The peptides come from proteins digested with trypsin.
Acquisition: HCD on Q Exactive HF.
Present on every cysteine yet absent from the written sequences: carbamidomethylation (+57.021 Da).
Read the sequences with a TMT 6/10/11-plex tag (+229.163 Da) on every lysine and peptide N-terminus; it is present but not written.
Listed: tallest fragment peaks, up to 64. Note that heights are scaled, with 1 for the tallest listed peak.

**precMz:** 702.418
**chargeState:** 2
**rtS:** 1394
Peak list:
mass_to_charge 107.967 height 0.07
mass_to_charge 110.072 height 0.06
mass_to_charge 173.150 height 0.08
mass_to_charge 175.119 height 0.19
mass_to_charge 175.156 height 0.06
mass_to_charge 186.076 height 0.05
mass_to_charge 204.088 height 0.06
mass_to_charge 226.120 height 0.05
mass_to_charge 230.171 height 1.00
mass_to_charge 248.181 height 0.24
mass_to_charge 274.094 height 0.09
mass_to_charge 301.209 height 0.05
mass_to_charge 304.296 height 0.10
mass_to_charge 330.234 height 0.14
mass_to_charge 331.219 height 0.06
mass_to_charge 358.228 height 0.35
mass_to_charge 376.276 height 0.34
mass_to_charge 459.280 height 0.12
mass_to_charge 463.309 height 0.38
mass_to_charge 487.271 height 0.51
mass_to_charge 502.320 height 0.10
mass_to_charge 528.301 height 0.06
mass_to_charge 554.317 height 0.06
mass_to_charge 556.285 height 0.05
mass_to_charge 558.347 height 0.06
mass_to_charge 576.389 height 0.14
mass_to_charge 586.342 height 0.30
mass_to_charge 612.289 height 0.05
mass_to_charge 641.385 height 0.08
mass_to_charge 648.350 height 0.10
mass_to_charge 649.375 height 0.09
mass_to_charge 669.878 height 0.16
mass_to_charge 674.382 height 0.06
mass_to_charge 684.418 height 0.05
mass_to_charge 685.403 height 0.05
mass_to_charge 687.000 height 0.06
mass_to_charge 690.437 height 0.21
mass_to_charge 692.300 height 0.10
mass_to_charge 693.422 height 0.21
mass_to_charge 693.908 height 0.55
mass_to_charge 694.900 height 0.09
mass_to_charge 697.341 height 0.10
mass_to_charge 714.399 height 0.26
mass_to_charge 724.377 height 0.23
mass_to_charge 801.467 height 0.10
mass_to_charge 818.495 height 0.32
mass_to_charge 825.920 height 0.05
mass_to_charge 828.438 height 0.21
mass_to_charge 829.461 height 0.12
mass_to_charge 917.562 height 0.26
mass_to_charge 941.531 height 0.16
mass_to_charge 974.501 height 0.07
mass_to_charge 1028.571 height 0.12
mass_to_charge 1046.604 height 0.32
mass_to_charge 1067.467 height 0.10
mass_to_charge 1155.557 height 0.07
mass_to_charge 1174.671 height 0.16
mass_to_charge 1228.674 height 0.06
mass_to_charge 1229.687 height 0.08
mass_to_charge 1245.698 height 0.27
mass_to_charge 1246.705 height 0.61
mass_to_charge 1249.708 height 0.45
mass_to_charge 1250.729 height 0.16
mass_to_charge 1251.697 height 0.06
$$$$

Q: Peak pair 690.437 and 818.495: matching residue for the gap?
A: Here the gap is 128.058, a match for glutamine (Q) with its residue mass of 128.059.

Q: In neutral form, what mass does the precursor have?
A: 1402.821 Da, where the mass equals 2 times (m/z − 1.00728).

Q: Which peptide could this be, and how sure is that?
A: QEVQNLSK
How sure: 0.99
Lower-ranked matches: none

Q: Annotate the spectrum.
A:
| m/z | ion |
|---|---|
| 376.28 | y1 |
| 463.31 | y2 |
| 576.39 | y3 |
| 690.44 | y4 |
| 818.50 | y5 |
| 917.56 | y6 |
| 459.28 | y6 2+ |
| 1046.60 | y7 |
| 358.23 | b1 |
| 487.27 | b2 |
| 586.34 | b3 |
| 714.40 | b4 |
| 828.44 | b5 |
| 941.53 | b6 |
| 1028.57 | b7 |
| 801.47 | y5-NH3 |
| 330.23 | a1 |
| 558.35 | a3 |
| 693.91 | precursor-NH3 2+ |
| 230.17 | tag ion |

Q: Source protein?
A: Dihydropyrimidinase-related protein 3 (Dpysl3, Q62952), residues 150 to 157.

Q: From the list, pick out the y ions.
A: y1, y2, y3, y4, y5, y6 and y7.

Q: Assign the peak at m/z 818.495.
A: The ion observed at m/z 818.495 is y5. It represents the last 5 residues (QNLSK), charge 1+.

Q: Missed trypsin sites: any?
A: No, none.